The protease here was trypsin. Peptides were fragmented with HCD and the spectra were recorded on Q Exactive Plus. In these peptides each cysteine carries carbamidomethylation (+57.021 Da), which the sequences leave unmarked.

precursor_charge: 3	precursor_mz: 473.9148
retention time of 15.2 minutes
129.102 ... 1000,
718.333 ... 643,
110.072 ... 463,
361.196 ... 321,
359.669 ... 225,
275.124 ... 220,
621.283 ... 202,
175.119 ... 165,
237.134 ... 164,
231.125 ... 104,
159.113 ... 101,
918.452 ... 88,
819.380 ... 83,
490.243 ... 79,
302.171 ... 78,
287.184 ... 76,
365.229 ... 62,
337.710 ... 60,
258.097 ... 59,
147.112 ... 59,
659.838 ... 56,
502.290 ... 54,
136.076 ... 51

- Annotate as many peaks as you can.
  m/z 110.072: immonium H
m/z 175.119: y1
m/z 237.134: internal HV
m/z 275.124: internal HH
m/z 359.669: y5++
m/z 361.196: y2
m/z 365.229: b3
m/z 490.243: y3
m/z 502.290: b4
m/z 621.283: y4
m/z 718.333: y5
m/z 819.380: y6
m/z 918.452: y7

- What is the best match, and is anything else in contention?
  VKHHVTPMEWR
P(correct): 98%

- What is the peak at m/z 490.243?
  The ion y3 accounts for m/z 490.243: the last 3 residues (EWR), charge 1+.

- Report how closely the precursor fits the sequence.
  We calculate m/z 473.9153, so the error is -1.1 ppm.

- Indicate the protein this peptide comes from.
  Quinolinate synthase (nadA, B8H2F3), residues 31 to 41.

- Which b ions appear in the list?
  b3 and b4.